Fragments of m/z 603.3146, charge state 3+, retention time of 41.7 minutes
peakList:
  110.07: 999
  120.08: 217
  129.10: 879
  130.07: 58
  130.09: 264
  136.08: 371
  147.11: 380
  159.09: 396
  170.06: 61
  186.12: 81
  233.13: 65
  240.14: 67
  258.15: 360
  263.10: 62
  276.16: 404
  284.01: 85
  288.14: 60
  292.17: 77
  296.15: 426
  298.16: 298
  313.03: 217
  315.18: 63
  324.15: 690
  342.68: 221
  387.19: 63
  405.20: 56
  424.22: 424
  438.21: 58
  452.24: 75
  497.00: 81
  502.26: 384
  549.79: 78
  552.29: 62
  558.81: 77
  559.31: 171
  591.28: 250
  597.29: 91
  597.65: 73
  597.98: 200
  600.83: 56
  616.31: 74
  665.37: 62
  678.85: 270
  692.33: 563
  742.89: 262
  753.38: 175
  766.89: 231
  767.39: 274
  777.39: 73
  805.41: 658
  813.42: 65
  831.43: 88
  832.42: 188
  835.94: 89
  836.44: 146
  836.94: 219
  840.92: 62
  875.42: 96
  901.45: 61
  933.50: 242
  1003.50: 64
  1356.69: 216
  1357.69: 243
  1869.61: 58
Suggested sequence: HWKPYYKLTWEEK (99%)
Modified residues: none
Formula: C89H122N20O21
Calculated mass: 1806.9093 Da
Precursor mass error: +7.0 ppm
Matched intensity: 75%
Protein: Protein HEXIM1 (HEXIM1, O94992)
Protein positions: 163-175
Organism: Homo sapiens
Residues whose order the peaks leave open: P4-Y6
Fragment matches:
  110.07 immonium H
  129.10 y1-H2O
  324.15 b2
  805.41 y6
  692.33 y5
  296.15 a2
  276.16 y2
  159.09 immonium W
  502.26 b7++
  147.11 y1
  136.08 immonium Y
  258.15 y2-H2O
  767.39 b11++ M+1
  678.85 y10++
  130.09 y1-NH3
  742.89 y11++
  591.28 y4
  1357.69 y10 M+1
  933.50 y7
  766.89 b11++
  836.94 y12++ M+2
  1356.69 y10
  836.44 y12++ M+1
  875.42 b6
  835.94 y12++
  549.79 b8-H2O++
  292.17 int YK
  558.81 b8++
  452.24 b3
  1003.50 b7
  315.18 int WK
  387.19 y3-H2O
  552.29 int KPYY
  665.37 int PYYKL
  288.14 int TW
  438.21 b6++
  130.07 y2-NH3++
  405.20 y3

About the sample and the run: Derived from Homo sapiens. The proteins had been digested by trypsin. The fragmentation method was HCD.